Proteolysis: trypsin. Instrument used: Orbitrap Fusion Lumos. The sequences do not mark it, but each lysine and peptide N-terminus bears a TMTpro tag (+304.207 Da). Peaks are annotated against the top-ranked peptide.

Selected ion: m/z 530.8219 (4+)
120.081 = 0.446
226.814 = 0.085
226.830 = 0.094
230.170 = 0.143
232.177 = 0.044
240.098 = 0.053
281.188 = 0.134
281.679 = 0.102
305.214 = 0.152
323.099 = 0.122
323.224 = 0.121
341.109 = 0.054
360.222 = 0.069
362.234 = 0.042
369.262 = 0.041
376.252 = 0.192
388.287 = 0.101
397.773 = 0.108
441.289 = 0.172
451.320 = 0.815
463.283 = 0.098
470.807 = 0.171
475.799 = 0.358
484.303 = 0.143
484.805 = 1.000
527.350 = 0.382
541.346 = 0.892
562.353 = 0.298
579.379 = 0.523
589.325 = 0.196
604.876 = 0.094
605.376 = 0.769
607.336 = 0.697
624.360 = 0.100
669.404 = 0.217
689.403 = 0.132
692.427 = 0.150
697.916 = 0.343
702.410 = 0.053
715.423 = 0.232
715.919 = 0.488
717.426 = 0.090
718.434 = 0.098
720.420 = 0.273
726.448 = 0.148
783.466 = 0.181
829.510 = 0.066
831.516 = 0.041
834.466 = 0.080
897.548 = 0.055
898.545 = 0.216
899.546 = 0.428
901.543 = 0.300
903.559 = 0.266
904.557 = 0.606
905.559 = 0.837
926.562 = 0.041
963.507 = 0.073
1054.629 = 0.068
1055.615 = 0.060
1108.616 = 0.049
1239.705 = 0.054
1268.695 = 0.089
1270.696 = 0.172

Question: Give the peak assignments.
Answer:
451.32 y1 +K
579.38 y2 +Q
726.45 y3 +F
783.47 y4 +G
1239.71 y8
369.26 b1 2+ +K
397.77 b2 2+ +G
441.29 b3 2+ +S
484.81 b4 2+ +S
541.35 b5 2+ +L
605.38 b6 2+ +Q
669.40 b7 2+ +Q
697.92 b8 2+ +G
562.35 y2-NH3
281.68 y2-NH3 2+
475.80 b4-H2O 2+
689.40 b8-NH3 2+
120.08 imm. F
305.21 tag ion

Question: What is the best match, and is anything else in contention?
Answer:
1. KGSSLQQGFQK (99%)

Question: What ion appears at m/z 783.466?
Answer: m/z 783.466 is labelled y4, which refers to the last 4 residues (GFQK), charge 1+.

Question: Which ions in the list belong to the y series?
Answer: y1, y2, y3, y4 and y8.

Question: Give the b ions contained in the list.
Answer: b1, b2, b3, b4, b5, b6, b7 and b8.